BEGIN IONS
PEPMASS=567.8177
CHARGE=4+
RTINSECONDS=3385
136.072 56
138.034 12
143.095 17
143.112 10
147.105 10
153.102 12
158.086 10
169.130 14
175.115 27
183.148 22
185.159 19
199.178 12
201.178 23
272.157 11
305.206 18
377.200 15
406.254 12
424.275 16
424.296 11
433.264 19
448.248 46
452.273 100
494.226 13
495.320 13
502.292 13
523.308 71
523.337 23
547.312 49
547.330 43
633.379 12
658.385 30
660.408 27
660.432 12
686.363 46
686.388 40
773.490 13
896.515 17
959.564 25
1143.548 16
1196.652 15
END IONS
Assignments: [(448.25, "y4"), (547.31, "y5 +V"), (660.41, "y6 +I"), (773.49, "y7 +I"), (959.56, "y9 +GE"), (452.27, "b1 +[+304.2054]-F"), (523.31, "b2 +A"), (686.39, "b3 +Y"), (896.52, "b5 +PL"), (495.32, "a2"), (658.39, "a3"), (272.16, "VAT internal")]
Proposed sequence: [+304.2054]-FAYPLEGNLGEIIVATTR (near certain)
Modified residues: an iTRAQ 8-plex tag on the N-terminus
Chemical formula: C97[13C]7H166N25[15N]O30
Calculated mass: 2267.2468 Da
Backbone bonds with an ion: 9 of 17
Stretches of unproven order: P4-L5, E6-L9, G10-E11, A15-R18

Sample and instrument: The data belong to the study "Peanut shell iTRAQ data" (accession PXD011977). This one is from Arachis hypogaea. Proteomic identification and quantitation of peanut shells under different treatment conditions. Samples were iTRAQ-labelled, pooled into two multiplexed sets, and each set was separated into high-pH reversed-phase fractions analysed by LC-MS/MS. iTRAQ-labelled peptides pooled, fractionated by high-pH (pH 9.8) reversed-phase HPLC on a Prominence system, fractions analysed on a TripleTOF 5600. Sample details: run type: fraction series; material: shell; extract: high-pH reversed-phase peptide fraction; itraq channels: mixed treatment conditions. The proteins underwent trypsin digestion. Spectra from TripleTOF 5600.